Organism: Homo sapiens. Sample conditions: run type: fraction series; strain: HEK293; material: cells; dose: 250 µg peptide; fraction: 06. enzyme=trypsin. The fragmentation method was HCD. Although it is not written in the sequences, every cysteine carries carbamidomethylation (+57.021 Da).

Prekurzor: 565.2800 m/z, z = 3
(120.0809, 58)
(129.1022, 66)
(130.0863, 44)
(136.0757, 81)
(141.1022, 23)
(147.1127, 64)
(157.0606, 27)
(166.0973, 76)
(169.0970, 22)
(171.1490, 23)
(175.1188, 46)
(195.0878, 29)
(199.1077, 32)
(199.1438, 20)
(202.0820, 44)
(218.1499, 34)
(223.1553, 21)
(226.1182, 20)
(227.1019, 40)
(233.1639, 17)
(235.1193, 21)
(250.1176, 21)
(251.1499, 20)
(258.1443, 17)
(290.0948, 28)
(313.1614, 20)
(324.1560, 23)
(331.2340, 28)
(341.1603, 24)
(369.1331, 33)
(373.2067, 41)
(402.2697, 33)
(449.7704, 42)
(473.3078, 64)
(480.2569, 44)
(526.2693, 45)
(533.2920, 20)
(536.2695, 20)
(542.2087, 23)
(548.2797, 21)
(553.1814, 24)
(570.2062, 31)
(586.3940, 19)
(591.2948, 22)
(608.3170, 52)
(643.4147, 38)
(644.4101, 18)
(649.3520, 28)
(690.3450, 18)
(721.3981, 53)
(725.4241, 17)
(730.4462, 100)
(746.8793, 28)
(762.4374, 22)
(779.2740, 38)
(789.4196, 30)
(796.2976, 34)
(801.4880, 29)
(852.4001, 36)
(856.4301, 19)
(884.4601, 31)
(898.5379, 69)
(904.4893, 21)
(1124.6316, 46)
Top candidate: (carb)-SNMGHPEPASGLAALAK
Chance of being right: 0.99
Mods: carbamylation on the N-terminus; Formula: C71H116N22O24S; Monoisotopic mass: 1692.8254 Da; Explained intensity: 38%; Protein: Fatty acid synthase (FASN, P49327); Precursor neutral mass: 1692.818 Da; Order not shown by the fragments: S1-H5, P6-E7
Explained peaks:
129.10: y1-H2O
130.09: y1-NH3
147.11: y1
218.15: y2
258.14: internal SGL
324.16: internal PEP
331.23: y3
402.27: y4
449.77: y10++
473.31: y5
553.18: b5-NH3
570.21: b5
586.39: y6
643.41: y7
730.45: y8
779.27: b7-NH3
796.30: b7
801.49: y9
898.54: y10
1124.63: y12